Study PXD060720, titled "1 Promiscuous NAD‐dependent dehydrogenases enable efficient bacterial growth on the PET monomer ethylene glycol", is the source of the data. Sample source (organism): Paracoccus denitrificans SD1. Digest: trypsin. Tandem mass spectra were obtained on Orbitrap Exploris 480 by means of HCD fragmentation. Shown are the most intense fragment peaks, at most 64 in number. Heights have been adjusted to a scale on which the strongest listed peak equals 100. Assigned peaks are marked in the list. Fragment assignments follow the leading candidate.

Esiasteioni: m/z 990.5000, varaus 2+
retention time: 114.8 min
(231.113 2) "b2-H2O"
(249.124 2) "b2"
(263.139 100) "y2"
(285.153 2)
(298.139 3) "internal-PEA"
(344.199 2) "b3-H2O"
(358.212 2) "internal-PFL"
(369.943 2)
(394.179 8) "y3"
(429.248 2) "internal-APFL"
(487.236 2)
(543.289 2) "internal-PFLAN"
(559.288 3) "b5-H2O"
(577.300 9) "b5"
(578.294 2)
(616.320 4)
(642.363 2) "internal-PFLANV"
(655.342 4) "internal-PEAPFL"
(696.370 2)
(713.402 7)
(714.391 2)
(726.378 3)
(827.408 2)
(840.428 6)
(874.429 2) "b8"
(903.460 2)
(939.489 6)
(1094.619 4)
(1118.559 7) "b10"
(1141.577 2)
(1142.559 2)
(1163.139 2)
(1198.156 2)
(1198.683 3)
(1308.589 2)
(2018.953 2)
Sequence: FTLSQPEAPFLANVAMPF
ID confidence: high, 90%
Lower-ranked matches: nothing close
Modifications: none | Molecular formula: C94H138N20O25S | Monoisotopic mass: 1978.9863 Da | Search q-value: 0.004 | From protein: Extracellular solute-binding protein, family 5 (Pden_1671, A1B2M4) | Location: 166-183 | Observed mass: 1978.985 Da | Termini: one end was not made by the enzyme